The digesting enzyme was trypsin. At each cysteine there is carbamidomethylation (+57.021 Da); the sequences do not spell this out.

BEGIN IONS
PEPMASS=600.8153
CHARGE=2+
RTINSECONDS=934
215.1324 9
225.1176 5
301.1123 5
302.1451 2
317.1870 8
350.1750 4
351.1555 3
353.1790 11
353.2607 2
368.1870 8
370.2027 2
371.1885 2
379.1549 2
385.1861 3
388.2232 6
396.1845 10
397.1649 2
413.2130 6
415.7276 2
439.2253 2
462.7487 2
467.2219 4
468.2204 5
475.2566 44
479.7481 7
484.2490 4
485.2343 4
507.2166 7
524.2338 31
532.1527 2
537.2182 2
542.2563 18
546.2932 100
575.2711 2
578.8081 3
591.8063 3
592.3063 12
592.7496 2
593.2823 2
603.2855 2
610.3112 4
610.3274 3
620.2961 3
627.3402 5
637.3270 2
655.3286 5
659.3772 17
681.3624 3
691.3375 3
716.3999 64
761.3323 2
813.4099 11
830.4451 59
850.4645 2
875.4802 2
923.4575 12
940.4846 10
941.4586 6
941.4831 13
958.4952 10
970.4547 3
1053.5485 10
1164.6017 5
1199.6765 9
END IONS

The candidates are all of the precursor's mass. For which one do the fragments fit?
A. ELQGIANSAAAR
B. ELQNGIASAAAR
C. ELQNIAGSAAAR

B - ELQNGIASAAAR.

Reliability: near certain
Peak identities: 225.1176 b2-H2O; 317.1870 y3; 353.1790 b3-H2O; 371.1885 b3; 388.2232 y4; 413.2130 int. LQNG; 415.7276 y9++; 467.2219 b4-H2O; 475.2566 y5; 479.7481 y10++; 485.2343 b4; 524.2338 b5-H2O; 542.2563 b5; 546.2932 y6; 591.8063 precursor-H2O++; 592.3063 precursor-NH3++; 627.3402 a6; 637.3270 b6-H2O; 655.3286 b6; 659.3772 y7; 716.3999 y8; 813.4099 b8; 830.4451 y9; 940.4846 y10-H2O; 941.4831 y10-NH3; 958.4952 y10; 1053.5485 y11-H2O